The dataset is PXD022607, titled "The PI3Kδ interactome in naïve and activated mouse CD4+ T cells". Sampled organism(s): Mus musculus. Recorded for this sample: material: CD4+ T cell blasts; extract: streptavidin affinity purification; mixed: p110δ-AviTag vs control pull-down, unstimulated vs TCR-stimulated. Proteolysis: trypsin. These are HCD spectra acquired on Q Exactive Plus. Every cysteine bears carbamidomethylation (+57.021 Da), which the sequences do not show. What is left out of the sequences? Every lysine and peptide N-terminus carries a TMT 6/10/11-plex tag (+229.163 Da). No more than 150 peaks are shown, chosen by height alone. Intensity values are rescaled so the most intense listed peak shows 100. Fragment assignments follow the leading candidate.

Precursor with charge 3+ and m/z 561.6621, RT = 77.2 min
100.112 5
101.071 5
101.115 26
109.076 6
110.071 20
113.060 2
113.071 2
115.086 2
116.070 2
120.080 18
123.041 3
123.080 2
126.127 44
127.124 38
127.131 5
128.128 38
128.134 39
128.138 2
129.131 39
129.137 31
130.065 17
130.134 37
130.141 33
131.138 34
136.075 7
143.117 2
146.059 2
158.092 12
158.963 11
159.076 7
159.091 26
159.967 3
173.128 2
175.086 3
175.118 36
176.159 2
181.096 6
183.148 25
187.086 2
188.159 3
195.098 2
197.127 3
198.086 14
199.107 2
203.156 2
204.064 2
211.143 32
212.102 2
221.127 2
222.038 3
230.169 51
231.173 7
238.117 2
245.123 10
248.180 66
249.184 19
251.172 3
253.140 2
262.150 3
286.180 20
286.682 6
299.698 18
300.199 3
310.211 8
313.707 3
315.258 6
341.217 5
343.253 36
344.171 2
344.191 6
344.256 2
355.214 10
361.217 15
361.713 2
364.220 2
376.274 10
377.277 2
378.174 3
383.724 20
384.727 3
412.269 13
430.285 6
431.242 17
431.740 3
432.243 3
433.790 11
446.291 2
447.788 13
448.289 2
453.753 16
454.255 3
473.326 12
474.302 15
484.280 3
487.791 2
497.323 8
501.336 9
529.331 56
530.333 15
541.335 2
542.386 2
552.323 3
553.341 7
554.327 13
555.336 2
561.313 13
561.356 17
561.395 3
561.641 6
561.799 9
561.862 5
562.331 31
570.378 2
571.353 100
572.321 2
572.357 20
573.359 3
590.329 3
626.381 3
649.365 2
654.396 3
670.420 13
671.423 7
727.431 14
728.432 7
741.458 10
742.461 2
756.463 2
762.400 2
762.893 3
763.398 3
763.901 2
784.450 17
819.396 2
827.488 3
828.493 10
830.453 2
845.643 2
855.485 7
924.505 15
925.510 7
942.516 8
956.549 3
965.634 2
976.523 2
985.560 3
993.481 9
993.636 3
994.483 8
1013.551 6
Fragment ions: {"175.118": "y1 +R", "262.150": "y2 +S", "361.217": "y3 +V", "474.302": "y4 +L", "571.353": "y5 +P", "286.180": "y5++", "670.420": "y6 +V", "741.458": "y7 +A", "828.493": "y8 +S", "956.549": "y10 +GA", "343.253": "b1 +L", "529.331": "b2 +W", "626.381": "b3 +P", "727.431": "b4 +T", "784.450": "b5 +G", "855.485": "b6 +A", "942.516": "b7 +S", "1013.551": "b8 +A", "158.092": "y1-NH3", "245.123": "y2-NH3", "344.191": "y3-NH3", "553.341": "y5-H2O", "554.327": "y5-NH3", "924.505": "b7-H2O", "315.258": "a1", "501.336": "a2", "827.488": "a6", "985.560": "a8", "159.076": "internal TG", "181.096": "internal PT-H2O", "183.148": "internal PL-CO", "197.127": "internal VP", "199.107": "internal PT", "211.143": "internal PL", "310.211": "internal VPL", "159.091": "Imm-W", "230.169": "cleaved tag", "126.127": "reporter ion", "127.124": "reporter ion", "127.131": "reporter ion", "128.128": "reporter ion", "128.134": "reporter ion", "128.138": "reporter ion", "129.131": "reporter ion", "129.137": "reporter ion", "130.134": "reporter ion", "130.141": "reporter ion", "131.138": "reporter ion", "231.173": "cleaved tag isotope", "286.682": "y5++ isotope", "344.256": "b1 isotope", "530.333": "b2 isotope", "572.357": "y5 isotope", "573.359": "y5 2nd isotope", "671.423": "y6 isotope", "728.432": "b4 isotope", "742.461": "y7 isotope", "925.510": "b7-H2O isotope"}
Peptide: LWPTGASAVPLVSR
ID confidence: 0.99
Modified residues: only the fixed ones | Chemical formula: C75[13C]4H128N19[15N]O20 | Calculated monoisotopic mass: 1681.9718 Da | Matched intensity: 63% | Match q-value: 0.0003 | Taxon: Mus musculus